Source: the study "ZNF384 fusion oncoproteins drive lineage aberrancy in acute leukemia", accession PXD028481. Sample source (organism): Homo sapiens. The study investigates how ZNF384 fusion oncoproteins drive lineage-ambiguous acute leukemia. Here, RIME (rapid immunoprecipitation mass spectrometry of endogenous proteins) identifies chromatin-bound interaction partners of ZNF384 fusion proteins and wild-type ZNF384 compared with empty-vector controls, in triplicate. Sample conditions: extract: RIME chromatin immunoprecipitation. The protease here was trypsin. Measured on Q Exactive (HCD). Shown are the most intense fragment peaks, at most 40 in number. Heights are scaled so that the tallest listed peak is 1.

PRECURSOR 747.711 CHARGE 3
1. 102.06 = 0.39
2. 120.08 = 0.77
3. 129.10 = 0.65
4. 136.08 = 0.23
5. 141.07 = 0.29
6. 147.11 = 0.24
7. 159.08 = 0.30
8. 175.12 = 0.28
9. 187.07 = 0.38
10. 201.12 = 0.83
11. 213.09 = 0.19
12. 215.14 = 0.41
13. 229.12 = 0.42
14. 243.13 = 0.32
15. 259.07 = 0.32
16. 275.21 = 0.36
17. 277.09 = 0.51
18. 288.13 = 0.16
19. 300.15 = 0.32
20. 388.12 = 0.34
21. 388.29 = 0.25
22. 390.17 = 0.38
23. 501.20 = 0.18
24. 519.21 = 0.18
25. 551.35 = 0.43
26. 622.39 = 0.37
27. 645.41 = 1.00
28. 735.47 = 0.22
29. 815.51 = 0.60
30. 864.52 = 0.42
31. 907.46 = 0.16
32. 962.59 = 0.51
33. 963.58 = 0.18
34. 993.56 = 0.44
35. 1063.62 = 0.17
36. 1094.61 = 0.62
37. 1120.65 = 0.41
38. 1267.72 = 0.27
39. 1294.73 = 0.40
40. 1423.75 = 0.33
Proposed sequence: ADLEM[+15.9949]Q[+0.9840]IESLTEELAYLKK [75%] / ADLEM[+15.9949]QIESLTEELAYLKK at M+1 [20%]
A deamidated peptide is hard to tell from a heavier isotope of the unmodified one.
Protein: Keratin, type I cytoskeletal 10 (KRT10, P13645) | Location: 267-285 | Taxon: Homo sapiens | Neutral mass: 2240.111 Da
Peaks accounted for, taking the likeliest candidate:
m/z 102.06: E immonium
m/z 129.10: y1-18
m/z 136.08: Y immonium
m/z 147.11: y1
m/z 159.08: a2
m/z 187.07: b2
m/z 275.21: y2
m/z 300.15: b3
m/z 388.29: y3
m/z 390.17: internal LEM[+15.9949]
m/z 519.21: internal LEM[+15.9949]Q[+0.9840]
m/z 551.35: y4
m/z 622.39: y5
m/z 735.47: y6
m/z 864.52: y7
m/z 993.56: y8
m/z 1094.61: y9
m/z 1294.73: y11
m/z 1423.75: y12